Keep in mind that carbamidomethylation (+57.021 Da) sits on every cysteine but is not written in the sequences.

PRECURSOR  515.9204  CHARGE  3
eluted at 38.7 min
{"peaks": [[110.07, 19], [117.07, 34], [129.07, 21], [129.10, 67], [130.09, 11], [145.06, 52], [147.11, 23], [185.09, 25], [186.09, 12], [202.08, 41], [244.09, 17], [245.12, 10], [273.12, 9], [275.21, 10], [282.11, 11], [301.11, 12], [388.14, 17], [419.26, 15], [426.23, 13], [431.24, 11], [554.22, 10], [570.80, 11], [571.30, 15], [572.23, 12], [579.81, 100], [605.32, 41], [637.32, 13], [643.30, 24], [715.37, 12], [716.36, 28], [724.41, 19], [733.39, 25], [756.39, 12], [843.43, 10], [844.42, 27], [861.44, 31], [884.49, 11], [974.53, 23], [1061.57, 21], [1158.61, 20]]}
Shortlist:
#1 SGGADPSLQQGEGSKK, 0.99
Modifications: none
Explained intensity: 88%
Peak assignments: 147.11 (y1), 275.21 (y2), 419.26 (y4), 605.32 (y6), 733.39 (y7), 861.44 (y8), 974.53 (y9), 1061.57 (y10), 1158.61 (y11), 579.81 (y11^2), 637.32 (y12^2), 145.06 (b2), 202.08 (b3), 273.12 (b4), 388.14 (b5), 572.23 (b7), 129.10 (y1-H2O), 130.09 (y1-NH3), 715.37 (y7-H2O), 716.36 (y7-NH3), 843.43 (y8-H2O), 844.42 (y8-NH3), 570.80 (y11-H2O^2), 571.30 (y11-NH3^2), 554.22 (b7-H2O), 117.07 (a2), 245.12 (a4), 129.07 (int. GA), 185.09 (int. PS), 186.09 (int. QG), 244.09 (int. GAD), 301.11 (int. GGAD), 426.23 (int. PSLQ)

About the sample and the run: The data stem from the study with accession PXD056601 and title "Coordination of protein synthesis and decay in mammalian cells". The sample comes from Mus musculus. The enzyme used for digestion was trypsin. Setup: Orbitrap Exploris 480, HCD.